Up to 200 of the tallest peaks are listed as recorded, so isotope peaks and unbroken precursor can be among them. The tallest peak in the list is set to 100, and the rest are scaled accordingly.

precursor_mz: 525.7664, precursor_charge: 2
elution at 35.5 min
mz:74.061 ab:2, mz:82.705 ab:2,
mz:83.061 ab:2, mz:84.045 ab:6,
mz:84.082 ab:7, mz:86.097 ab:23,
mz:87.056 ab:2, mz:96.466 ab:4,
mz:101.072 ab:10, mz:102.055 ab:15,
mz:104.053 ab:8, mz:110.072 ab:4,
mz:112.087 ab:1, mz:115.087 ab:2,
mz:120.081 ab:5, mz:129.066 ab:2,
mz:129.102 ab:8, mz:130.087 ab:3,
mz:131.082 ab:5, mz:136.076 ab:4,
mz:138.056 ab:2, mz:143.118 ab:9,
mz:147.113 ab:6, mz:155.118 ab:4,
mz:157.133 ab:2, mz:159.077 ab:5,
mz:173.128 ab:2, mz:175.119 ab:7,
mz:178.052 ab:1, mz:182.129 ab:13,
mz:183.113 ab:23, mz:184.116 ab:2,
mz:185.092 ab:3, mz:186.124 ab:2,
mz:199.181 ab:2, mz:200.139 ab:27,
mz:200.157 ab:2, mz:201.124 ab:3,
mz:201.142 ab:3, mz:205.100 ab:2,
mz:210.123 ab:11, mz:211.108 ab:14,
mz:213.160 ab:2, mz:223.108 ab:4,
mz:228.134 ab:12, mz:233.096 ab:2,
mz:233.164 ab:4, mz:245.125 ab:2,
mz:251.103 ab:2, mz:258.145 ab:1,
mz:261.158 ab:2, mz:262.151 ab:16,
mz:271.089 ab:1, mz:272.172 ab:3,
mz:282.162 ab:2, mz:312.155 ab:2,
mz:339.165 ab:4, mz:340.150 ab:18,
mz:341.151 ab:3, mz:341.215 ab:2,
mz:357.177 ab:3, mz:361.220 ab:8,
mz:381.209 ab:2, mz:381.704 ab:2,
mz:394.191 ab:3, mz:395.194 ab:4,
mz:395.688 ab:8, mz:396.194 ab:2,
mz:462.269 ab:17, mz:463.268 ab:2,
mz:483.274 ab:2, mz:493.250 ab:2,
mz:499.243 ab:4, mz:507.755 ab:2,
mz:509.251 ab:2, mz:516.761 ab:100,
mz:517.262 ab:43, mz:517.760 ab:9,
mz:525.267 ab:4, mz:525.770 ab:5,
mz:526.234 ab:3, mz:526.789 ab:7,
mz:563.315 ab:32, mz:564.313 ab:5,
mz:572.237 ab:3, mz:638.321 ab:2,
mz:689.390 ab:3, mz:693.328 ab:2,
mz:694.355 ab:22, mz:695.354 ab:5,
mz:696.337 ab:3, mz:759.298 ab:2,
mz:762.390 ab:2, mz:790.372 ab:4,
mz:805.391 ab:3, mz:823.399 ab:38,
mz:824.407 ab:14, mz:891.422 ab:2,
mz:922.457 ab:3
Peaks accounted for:
m/z 516.761: prec-H2O^2
m/z 517.262: prec-H2O^2 isotope
m/z 823.399: y7
m/z 563.315: y5
m/z 200.139: a2
m/z 183.113: internal-TV-H2O
m/z 694.355: y6
m/z 340.150: b3-NH3
m/z 462.269: y4
m/z 262.151: y2
m/z 102.055: E immonium
m/z 824.407: y7 isotope
m/z 211.108: b2-NH3
m/z 228.134: b2
m/z 210.123: b2-H2O
m/z 101.072: a1
m/z 517.760: prec-H2O^2 2nd isotope
m/z 104.053: M immonium
m/z 361.220: y3
m/z 175.119: y1
m/z 84.045: E-H2O immonium
m/z 525.770: prec^2
m/z 695.354: y6 isotope
m/z 339.165: b3-H2O
m/z 805.391: y7-H2O
m/z 357.177: b3
m/z 572.237: b5-NH3
m/z 201.142: a2 isotope
m/z 201.124: internal-TV
m/z 341.151: b3-NH3 isotope
m/z 233.096: internal-MT
m/z 463.268: y4 isotope
m/z 74.061: T immonium
m/z 173.128: internal-TV-CO
m/z 184.116: internal-TV-H2O isotope
m/z 282.162: y5^2
m/z 245.125: y2-NH3
m/z 205.100: internal-MT-CO
m/z 112.087: R-NH3 immonium
Candidates, best first:
1. QVEMTTVSR (99%)
Mods: none | Calculated monoisotopic mass: 1049.5175 Da | Matched intensity: 69% | Cleavages seen: 7 of 8 | Species: Pristionchus pacificus | Measured neutral mass: 1049.518 Da

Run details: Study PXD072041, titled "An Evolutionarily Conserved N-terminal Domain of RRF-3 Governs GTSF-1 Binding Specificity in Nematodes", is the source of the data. Organisms in this study: Caenorhabditis briggsae and Pristionchus pacificus. Sample details: material: whole animals (gravid adults); genotype: wild type; treatment: IgG control (rabbit IgG); time: adult; extract: immunoprecipitation. Enzyme: trypsin. Spectra were acquired by HCD fragmentation; the instrument was Q Exactive Plus.